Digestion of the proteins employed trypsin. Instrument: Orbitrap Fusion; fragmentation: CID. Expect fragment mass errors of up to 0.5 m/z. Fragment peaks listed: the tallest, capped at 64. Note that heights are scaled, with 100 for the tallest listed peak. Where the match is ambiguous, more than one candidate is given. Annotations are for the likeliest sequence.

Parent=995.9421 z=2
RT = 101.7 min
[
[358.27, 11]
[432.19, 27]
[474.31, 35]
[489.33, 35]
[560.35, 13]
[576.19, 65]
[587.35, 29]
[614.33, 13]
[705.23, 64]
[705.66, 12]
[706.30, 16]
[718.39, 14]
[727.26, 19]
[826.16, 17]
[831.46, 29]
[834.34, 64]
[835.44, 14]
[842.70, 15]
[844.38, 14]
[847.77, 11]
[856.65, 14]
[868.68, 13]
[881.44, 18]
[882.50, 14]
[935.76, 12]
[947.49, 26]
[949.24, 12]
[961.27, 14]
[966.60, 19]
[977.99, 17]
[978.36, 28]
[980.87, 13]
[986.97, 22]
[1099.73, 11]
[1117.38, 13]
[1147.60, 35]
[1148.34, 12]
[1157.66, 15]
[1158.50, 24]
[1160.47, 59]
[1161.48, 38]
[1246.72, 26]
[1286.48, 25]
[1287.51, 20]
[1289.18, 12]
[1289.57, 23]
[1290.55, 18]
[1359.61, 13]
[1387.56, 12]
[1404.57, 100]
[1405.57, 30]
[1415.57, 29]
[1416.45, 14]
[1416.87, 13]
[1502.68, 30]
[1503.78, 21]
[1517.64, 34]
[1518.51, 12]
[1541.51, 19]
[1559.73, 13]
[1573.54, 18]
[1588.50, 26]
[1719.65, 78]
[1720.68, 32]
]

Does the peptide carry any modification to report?
The answer is yes: carbamidomethylation on C15.

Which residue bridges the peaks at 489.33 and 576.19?
It works out to 86.86, which fits serine (S) (residue mass 87.03).

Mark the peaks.
432.19,y3+
489.33,y4+
576.19,y5+
705.23,y6+
834.34,y7+
1160.47,y9+
1289.57,y10+
1404.57,y11+
1517.64,y12+
474.31,b5+
587.35,b6+
831.46,b8+
1157.66,b10+
1286.48,b11+
1415.57,b12+
1502.68,b13+
1559.73,b14+
1719.65,b15+
1387.56,y11-NH3+
986.97,parent-H2O++
835.44,y7+ isotope
1161.48,y9+ isotope
1287.51,b11+ isotope
1290.55,y10+ isotope
1405.57,y11+ isotope
1416.45,b12+ isotope
1503.78,b13+ isotope
1518.51,y12+ isotope
1720.68,b15+ isotope

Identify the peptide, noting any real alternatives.
AALFAIDEYYEESGC[+57.0215]PR (confident)

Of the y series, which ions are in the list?
y3, y4, y5, y6, y7, y9, y10, y11 and y12.